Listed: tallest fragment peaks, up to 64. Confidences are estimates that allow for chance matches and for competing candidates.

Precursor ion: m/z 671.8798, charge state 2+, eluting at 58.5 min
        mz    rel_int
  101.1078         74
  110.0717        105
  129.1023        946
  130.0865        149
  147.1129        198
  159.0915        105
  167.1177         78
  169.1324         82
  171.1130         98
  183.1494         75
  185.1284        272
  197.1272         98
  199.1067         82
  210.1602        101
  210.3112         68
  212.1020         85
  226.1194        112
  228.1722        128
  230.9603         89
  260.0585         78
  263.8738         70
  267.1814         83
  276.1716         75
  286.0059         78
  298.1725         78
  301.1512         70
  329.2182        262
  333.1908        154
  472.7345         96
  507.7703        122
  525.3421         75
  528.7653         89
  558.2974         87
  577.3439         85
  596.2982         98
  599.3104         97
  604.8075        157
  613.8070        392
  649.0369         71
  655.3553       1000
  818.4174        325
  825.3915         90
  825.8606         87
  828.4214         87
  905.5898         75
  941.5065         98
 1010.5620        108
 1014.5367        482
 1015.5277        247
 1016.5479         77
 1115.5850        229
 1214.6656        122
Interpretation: KVTPVYPPQWK, probability 99%
Mods: none
Formula: C66H99N15O15
Calculated monoisotopic mass: 1341.7445 Da
Precursor mass error: +0.4 ppm
Share of listed intensity explained: 64%
Order not fixed by the main ion series: P4-V5, P8-Q9
Matched peaks: {"101.1078": "a1", "129.1023": "y1-18", "130.0865": "y1-17", "147.1129": "y1", "159.0915": "imm(W)", "169.1324": "int. PV-28", "171.1130": "int. TP-28", "197.1272": "int. PV", "199.1067": "int. TP", "210.1602": "b2-18", "226.1194": "int. PQ", "228.1722": "b2", "298.1725": "int. VTP", "329.2182": "b3", "333.1908": "y2", "507.7703": "y8(2+)", "525.3421": "b5", "558.2974": "y4", "599.3104": "y10-17(2+)", "655.3553": "y5", "818.4174": "y6", "1010.5620": "b9", "1014.5367": "y8", "1115.5850": "y9", "1214.6656": "y10"}

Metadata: The sample was prepared from Bacillus atrophaeus ATCC 9372. Conditions of this sample: strain: ATCC 9372; material: spores; extract: SDS-PAGE single band, trypsin digest. The enzyme used for digestion was trypsin. Instrument of acquisition: Q Exactive HF.